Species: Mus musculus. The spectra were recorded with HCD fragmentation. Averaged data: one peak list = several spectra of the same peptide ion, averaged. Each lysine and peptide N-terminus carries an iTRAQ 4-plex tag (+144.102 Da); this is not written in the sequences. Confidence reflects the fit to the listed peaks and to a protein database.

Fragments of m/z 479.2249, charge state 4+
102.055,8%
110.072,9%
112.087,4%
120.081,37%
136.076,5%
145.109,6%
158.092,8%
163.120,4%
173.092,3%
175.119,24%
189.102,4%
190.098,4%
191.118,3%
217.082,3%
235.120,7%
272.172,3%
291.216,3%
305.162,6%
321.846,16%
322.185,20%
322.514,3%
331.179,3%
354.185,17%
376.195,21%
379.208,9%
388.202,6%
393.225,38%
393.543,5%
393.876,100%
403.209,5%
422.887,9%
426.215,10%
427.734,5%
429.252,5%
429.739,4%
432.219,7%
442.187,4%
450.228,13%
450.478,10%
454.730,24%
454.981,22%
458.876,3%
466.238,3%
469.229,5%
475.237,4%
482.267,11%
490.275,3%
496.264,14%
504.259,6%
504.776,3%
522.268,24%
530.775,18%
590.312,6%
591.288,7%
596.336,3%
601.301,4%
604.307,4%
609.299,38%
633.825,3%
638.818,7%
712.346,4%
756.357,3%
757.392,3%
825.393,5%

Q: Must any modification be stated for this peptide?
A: Yes, list phosphorylation on S9.

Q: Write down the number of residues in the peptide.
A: 15 residues long.

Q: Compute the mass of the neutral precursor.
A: First m/z − 1.00728, then × 4: 1912.870 Da.

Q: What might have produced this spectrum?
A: SSGPQRPHS(ph)FSEAFR (secure)

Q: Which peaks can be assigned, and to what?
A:
* 102.055 = imm E
* 110.072 = imm H
* 112.087 = imm R-NH3
* 120.081 = imm F
* 145.109 = whole tag
* 158.092 = y1-NH3
* 175.119 = y1
* 217.082 = internal-SE
* 235.120 = internal-PH
* 322.185 = y2
* 331.179 = b8^3
* 376.195 = b3
* 379.208 = b6^2
* 393.225 = y3
* 427.734 = b7^2
* 454.730 = parent-H3PO4^4
* 454.981 = parent-H3PO4^4+i
* 496.264 = b8^2
* 504.259 = y4-H2O
* 522.268 = y4
* 530.775 = b9-H3PO4^2
* 591.288 = y5-H2O
* 601.301 = b5
* 604.307 = b10-H3PO4^2
* 609.299 = y5
* 712.346 = b12-H3PO4^2
* 825.393 = y7-H3PO4

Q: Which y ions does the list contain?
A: y1, y2, y3, y4 and y5.

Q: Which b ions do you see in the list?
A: b3, b5, b6, b7 and b8.